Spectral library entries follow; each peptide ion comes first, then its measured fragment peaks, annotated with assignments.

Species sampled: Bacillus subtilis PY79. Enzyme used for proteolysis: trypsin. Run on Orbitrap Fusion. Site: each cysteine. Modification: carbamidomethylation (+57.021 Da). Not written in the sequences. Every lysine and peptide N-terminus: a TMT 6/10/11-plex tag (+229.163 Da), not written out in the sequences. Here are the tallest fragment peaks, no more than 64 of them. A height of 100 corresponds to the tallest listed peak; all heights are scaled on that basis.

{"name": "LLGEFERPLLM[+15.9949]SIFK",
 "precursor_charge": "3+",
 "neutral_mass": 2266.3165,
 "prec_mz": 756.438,
 "peaks": [[120.08,5.3,"Imm-F"],[150.11,3.5],[176.16,3.0],[183.15,4.6],[188.16,4.1],[211.14,2.8],[219.13,2.9],[220.13,8.7],[230.17,36.5,"intact tag"],[248.18,28.2],[259.27,100.0],[276.20,15.5],[315.26,7.4,"a1"],[343.26,12.3,"b1"],[356.18,18.1],[376.28,11.1,"y1"],[456.34,6.2,"b2"],[459.32,2.6],[494.28,2.4],[523.35,10.2,"y2"],[523.82,2.5],[593.35,5.0],[614.41,2.9,"a4"],[631.46,4.5],[636.43,5.4,"y3"],[642.40,13.4,"b4"],[706.44,4.6,"y4-NH3"],[723.46,6.9,"y4"],[735.12,3.0,"precursor-CH4SO+++"],[738.42,2.4],[789.47,7.4,"b5"],[806.50,6.7,"y5-CH4SO"],[807.49,2.9],[890.52,2.9,"a6"],[918.52,4.9,"b6"],[919.58,2.5,"y6-CH4SO"],[935.54,3.3],[988.57,3.5],[1057.59,9.2,"b7-NH3"],[1074.62,7.9,"b7"],[1129.72,8.8,"y8-CH4SO"],[1210.75,3.6],[1256.75,7.3],[1347.81,3.2],[1369.85,10.4,"a10"],[1397.85,2.8,"b10"],[1561.94,4.0,"y11-CH4SO"],[1567.91,4.4,"b12-CH4SO"],[1589.86,2.5],[1653.00,3.2],[1680.99,3.2,"b13-CH4SO"],[1748.00,7.6,"y13-CH4SO"],[1845.07,4.1],[1861.08,10.8,"y14-CH4SO"],[1887.07,4.3],[1889.07,5.2],[1974.16,6.9],[2027.18,9.9],[2045.20,75.8],[2077.21,5.3],[2109.19,4.7],[2133.25,6.1],[2203.33,68.8],[2251.31,4.4]]}
Conf.: good

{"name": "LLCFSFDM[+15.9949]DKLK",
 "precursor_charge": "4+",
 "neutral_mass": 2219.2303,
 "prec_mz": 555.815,
 "peaks": [[110.07,8.3],[116.02,6.3],[120.08,100.0,"Imm-F"],[133.04,13.3,"Imm-C(cam)"],[159.09,10.2],[207.11,9.1],[230.17,42.8,"intact tag"],[235.11,6.5],[248.18,9.5],[259.27,99.0],[315.26,8.2,"a1"],[343.26,31.3,"b1"],[376.28,35.6,"y1"],[446.25,22.9],[456.34,60.2,"b2"],[458.28,10.5],[473.33,37.0],[473.37,15.8],[489.36,16.7,"y2"],[517.82,6.8],[525.36,26.1],[559.33,23.4],[586.35,10.6],[588.38,18.6,"a3"],[605.35,14.2],[616.37,88.6,"b3"],[658.40,18.2],[688.49,8.1],[734.40,13.9],[763.44,25.7,"b4"],[817.43,25.2],[822.47,11.3],[830.59,10.9],[832.46,18.4,"b5-H2O"],[835.44,20.8],[846.62,48.9,"y3"],[850.47,27.5,"b5"],[860.50,11.4],[886.55,8.5],[919.60,10.1],[951.55,8.3],[959.63,22.9],[961.65,27.4,"y4"],[1001.58,14.1],[1015.61,6.2],[1044.68,47.6,"y5-CH4SO"],[1058.70,14.1],[1108.68,21.7,"y5"],[1141.70,7.0],[1148.65,14.0],[1159.71,87.2,"y6-CH4SO"],[1172.74,37.1],[1183.71,6.8],[1223.71,35.7,"y6"],[1235.69,6.5],[1285.83,27.7],[1306.78,61.3,"y7-CH4SO"],[1370.79,30.3,"y7"],[1375.80,8.4],[1393.81,43.1,"y8-CH4SO"],[1457.81,14.6,"y8"],[1469.88,21.4],[1507.71,6.9],[1540.88,9.7,"y9-CH4SO"]]}
Conf.: firm

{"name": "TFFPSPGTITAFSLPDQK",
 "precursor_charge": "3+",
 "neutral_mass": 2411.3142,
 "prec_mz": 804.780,
 "peaks": [[110.07,4.2],[120.08,14.9,"Imm-F"],[136.08,3.0],[155.08,4.3,"int. PG"],[173.09,3.6,"int. TA"],[176.16,3.3],[185.09,3.5,"int. PS"],[197.13,3.0],[220.19,3.9],[228.14,3.0],[230.17,33.4,"intact tag"],[238.12,11.7,"int. PGT-H2O"],[248.18,54.0],[256.13,7.0,"int. PGT"],[259.27,100.0],[288.13,2.7],[323.21,2.9],[331.22,4.6,"b1"],[376.28,21.0,"y1"],[415.25,2.8,"y5++"],[422.21,2.8],[434.24,3.7],[452.25,6.3],[473.33,3.2],[478.29,17.5,"b2"],[487.31,7.5,"y2-NH3"],[504.34,37.5,"y2"],[509.78,3.2],[514.78,3.5],[523.78,3.9],[532.79,4.1],[575.38,4.0],[597.36,8.1,"a3"],[619.36,12.3,"y3"],[621.84,4.4],[624.35,3.1],[625.36,49.9,"b3"],[628.42,3.6],[676.43,2.7],[688.46,4.3],[715.41,3.0],[716.42,89.0,"y4"],[722.41,2.9,"b4"],[747.46,3.3],[756.49,2.7],[781.45,6.9,"a5"],[791.43,20.3,"b5-H2O"],[809.44,79.6,"b5"],[813.51,5.7],[829.50,3.9,"y5"],[905.50,2.9],[916.53,8.5,"y6"],[919.55,2.9],[963.52,11.5,"b7"],[1020.54,2.9],[1046.56,14.6,"b8-H2O"],[1063.60,3.8,"y7"],[1064.57,23.4,"b8"],[1130.60,4.2],[1177.65,4.4,"b9"],[1235.67,2.8],[1378.13,3.1],[1562.80,3.4],[1782.31,3.8]]}
Conf.: firm